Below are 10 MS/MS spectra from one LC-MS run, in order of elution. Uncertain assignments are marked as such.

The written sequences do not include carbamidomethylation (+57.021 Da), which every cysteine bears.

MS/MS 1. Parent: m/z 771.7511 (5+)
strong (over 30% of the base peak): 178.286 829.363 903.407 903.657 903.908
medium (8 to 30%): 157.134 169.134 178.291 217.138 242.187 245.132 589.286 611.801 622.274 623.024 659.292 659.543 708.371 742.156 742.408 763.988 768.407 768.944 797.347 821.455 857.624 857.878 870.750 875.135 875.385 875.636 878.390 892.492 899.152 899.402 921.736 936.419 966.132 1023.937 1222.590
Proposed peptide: LMLANGQHEVEFPVDQCMNFHADNLSLHEN[+0.9840]GMR (doubtful, 30%); or LMLANGQHEVEFPVDQCMN[+0.9840]FHADNLSLHENGMR (doubtful, 10%); or LMLANGQHEVEFPVDQCMNFHADN[+0.9840]LSLHENGMR (doubtful, 5%); or other (tentative, 55%)
The site of the modification is ambiguous.
Ions assigned for the first candidate: a2+ = 217.14, b2+ = 245.13, b11++ = 611.80, y19+++ = 763.99, y21+++ = 829.36, y17++ = 1023.94, b11+ = 1222.59

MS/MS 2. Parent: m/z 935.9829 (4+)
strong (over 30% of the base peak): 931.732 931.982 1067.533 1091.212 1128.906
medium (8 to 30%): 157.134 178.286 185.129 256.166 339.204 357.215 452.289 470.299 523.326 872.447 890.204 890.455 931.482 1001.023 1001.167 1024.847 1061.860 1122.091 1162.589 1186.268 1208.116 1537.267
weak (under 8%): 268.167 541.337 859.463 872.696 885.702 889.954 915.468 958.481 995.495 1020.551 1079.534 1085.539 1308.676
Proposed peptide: ALATIAQAQEESLGDNKPADDLLNLEGVDRDLAFK (fairly confident, 90%)
Matched intensity: 89% | Order not shown by the fragments: A1-L2, S12-L13, G14-D15, N16-K17, P18-D20, D21-E26, G27-K35
Ions assigned: a2+ = 157.13, b2+ = 185.13, b3+ = 256.17, b4-H2O+ = 339.20, b4+ = 357.22, b5-H2O+ = 452.29, b5+ = 470.30, b6-H2O+ = 523.33, b6+ = 541.34, y15++ = 859.46, y24+++ = 872.45, y33++++ = 889.95, y33++++ M+1 = 890.20, y33++++ M+2 = 890.46, y25+++ = 915.47, precursor-H2O++++ = 931.48, precursor-NH3++++ = 931.73, precursor-NH3++++ M+1 = 931.98, y26+++ = 958.48, y18++ = 1001.02, y27+++ = 1001.17, y9+ = 1020.55, y28+++ = 1024.85, y29+++ = 1067.53, y30+++ = 1091.21, y20++ = 1122.09, y31+++ = 1128.91, y32+++ = 1162.59, y33+++ = 1186.27, y22++ = 1208.12, b13-H2O+ = 1308.68

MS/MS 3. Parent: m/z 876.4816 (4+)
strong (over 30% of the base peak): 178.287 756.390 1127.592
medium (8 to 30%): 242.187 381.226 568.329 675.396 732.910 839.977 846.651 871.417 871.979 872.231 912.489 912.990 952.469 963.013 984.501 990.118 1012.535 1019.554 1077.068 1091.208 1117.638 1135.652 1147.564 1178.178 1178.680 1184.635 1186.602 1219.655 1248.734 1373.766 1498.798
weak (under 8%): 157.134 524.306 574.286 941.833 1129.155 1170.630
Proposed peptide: LQLIHASSLTALTDITPRPQVVYLDPMFPHK selected as M+1 (fairly confident, 90%)
Matched intensity: 64% | Order not shown by the fragments: L1-T10, P17-V22, P26-F28, P29-K31
Ions assigned: y3+ = 381.23, b11++ = 568.33, y9++ = 574.29, b13++ = 675.40, b14++ = 732.91, y6+ = 756.39, b16++ = 839.98, y7+ = 871.42, precursor-NH3++++ = 871.98, precursor-NH3++++ M+1 = 872.23, y15++ = 912.49, y15++ M+1 = 912.99, y16++ = 963.01, y8+ = 984.50, y17++ = 1019.55, y18++ = 1077.07, b11-H2O+ = 1117.64, y19++ = 1127.59, b11+ = 1135.65, y9+ = 1147.56, b22++ = 1178.18, b22++ M+1 = 1178.68, y21++ = 1219.66, b12+ = 1248.73, b25++ = 1373.77

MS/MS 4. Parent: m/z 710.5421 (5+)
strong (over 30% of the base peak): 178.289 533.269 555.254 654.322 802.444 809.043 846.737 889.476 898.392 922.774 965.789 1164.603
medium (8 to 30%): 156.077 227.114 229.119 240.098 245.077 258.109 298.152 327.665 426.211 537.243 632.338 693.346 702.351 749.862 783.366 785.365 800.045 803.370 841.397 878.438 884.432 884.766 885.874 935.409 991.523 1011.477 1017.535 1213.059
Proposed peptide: MSMGHEVVGHWFNEEVKENLALLDEVEQAAH (fairly confident, 90%)
Matched intensity: 66% | Order not shown by the fragments: M1-E15, K17-L20
Ions assigned: y1+ = 156.08, y2+ = 227.11, int(EV) = 229.12, int(EQ-H2O) = 240.10, int(DE) = 245.08, int(EQ) = 258.11, y3+ = 298.15, y6++ = 327.67, y4+ = 426.21, y5-H2O+ = 537.24, y5+ = 555.25, y6+ = 654.32, y7+ = 783.37, b20+++ = 785.37, b21+++ = 809.04, b22+++ = 846.74, b23+++ = 884.43, b23+++ M+1 = 884.77, b15++ = 885.87, y8+ = 898.39, b24+++ = 922.77, b16++ = 935.41, b25+++ = 965.79, y9+ = 1011.48, b21++ = 1213.06

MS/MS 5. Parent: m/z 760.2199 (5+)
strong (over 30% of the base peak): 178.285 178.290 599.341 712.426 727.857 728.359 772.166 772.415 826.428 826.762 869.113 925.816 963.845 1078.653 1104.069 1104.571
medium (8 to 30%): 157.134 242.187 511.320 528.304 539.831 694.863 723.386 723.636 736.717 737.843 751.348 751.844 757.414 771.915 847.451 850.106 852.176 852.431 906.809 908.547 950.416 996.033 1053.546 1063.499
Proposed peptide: ITEALAIPVIGIGAGNVTDGQILVMHDAFGITGGHIPK selected as M+1 (fairly confident, 85%); or other (doubtful, 15%)
Matched intensity: 48% | Order not shown by the fragments: I1-L5, P8-V9, G15-V17, G20-K38
Ions assigned: b5+ = 528.30, b6+ = 599.34, b7+ = 712.43, y24+++ = 826.43, y24+++ M+1 = 826.76, y25+++ = 850.11, y26+++ = 869.11, y27+++ = 906.81, b9+ = 908.55, y28+++ = 925.82, y19++ = 996.03, y20++ = 1053.55, b11+ = 1078.65, y21++ = 1104.07, y21++ M+1 = 1104.57

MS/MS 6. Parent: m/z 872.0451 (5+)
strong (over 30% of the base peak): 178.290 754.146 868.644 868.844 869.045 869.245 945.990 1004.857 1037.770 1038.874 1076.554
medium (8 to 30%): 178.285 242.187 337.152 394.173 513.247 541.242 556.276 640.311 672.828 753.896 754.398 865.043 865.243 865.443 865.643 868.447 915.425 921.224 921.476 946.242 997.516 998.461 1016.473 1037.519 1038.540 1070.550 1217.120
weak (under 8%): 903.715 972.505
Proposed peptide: EPQGFVADATINTPN[+0.9840]GVLVASGKHEDMYTAINELINKLER (doubtful, 15%); or EPQGFVADATINTPNGVLVASGKHEDMYTAINELIN[+0.9840]KLER (doubtful, 10%); or EPQGFVADATINTPNGVLVASGKHEDMYTAIN[+0.9840]ELINKLER (doubtful, 10%); or other (leaning, 65%)
The site of the modification is ambiguous.
Ions assigned for the first candidate: b3-H2O+ = 337.15, b4-H2O+ = 394.17, b5-H2O+ = 541.24, b6-H2O+ = 640.31, precursor-H2O^5 = 868.45, precursor-NH3^5 = 868.64, precursor-NH3^5 M+1 = 868.84, precursor-NH3^5 M+2 = 869.05, precursor-NH3^5 M+3 = 869.25, b9+ = 915.43, y26+++ = 972.51, b10-H2O+ = 998.46, y27+++ = 1004.86, b10+ = 1016.47, y28+++ = 1038.54, y28+++ M+1 = 1038.87, y29+++ = 1076.55

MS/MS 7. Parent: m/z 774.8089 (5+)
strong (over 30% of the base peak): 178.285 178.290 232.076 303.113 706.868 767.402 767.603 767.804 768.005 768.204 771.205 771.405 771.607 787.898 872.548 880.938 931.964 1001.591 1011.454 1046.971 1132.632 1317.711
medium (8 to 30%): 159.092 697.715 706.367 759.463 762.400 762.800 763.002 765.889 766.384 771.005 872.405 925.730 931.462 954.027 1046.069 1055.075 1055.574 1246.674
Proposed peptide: VALNKPDVAGLYHLVASGTTTWYDYAALVFEEARK selected as M+1 (tentative, 60%); or other (tentative, 40%)
Ions assigned: immonium W = 159.09, y12++ = 706.37, y12++ M+1 = 706.87, precursor-H2O^5 = 771.01, precursor-NH3^5 = 771.21, precursor-NH3^5 M+1 = 771.41, precursor-NH3^5 M+2 = 771.61, y13++ = 787.90, y14++ = 880.94, y15++ = 931.46, y15++ M+1 = 931.96, b19++ = 954.03, b21-H2O++ = 1046.07, b21++ = 1055.08, b21++ M+1 = 1055.57

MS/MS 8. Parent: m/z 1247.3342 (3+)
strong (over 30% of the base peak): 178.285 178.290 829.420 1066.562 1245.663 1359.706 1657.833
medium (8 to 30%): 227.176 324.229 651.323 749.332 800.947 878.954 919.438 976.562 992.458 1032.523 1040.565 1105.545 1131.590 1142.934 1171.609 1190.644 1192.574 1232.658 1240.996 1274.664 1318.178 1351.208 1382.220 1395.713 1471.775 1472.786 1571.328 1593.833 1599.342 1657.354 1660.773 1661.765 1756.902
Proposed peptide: LLSLDGPTGALTHGTFTDLLDKLNPGDLLVFNNTR selected as M+1 (fairly confident, 90%)
Matched intensity: 34% | Order not shown by the fragments: S3-D5, G6-T8, G9-L11, T12-D21, P25-D27, L28-V30, F31-R35
Ions assigned: b2+ = 227.18, y5+ = 651.32, y14++ = 800.95, y8+ = 976.56, y10-NH3+ = 1131.59, y33+++ = 1171.61, b23++ = 1190.64, precursor-H2O+++ = 1241.00, y11+ = 1245.66, y24++ = 1351.21, y12+ = 1359.71, b27++ = 1382.22, y27++ = 1471.78, y13+ = 1472.79, y30++ = 1599.34, y33++ = 1756.90

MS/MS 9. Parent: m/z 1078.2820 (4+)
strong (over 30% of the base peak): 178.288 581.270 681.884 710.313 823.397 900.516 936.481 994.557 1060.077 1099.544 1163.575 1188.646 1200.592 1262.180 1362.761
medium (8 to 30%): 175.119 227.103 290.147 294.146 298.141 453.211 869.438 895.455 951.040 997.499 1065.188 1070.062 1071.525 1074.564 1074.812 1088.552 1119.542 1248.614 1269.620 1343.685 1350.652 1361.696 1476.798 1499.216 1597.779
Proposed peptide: unidentified

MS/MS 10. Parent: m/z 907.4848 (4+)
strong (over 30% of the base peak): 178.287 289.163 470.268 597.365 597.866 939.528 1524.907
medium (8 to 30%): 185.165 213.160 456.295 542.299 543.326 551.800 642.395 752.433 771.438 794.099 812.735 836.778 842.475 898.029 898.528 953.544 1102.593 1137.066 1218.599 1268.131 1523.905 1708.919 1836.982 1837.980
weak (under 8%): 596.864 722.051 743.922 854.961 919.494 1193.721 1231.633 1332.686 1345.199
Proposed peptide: no confident match

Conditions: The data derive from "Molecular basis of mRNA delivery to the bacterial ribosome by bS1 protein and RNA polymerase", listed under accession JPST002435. The origin of the sample is Escherichia coli. Sample conditions: fraction: peptide SEC fraction 5. The digesting enzyme was trypsin. Spectra were acquired by HCD fragmentation; the instrument was Orbitrap Fusion Lumos.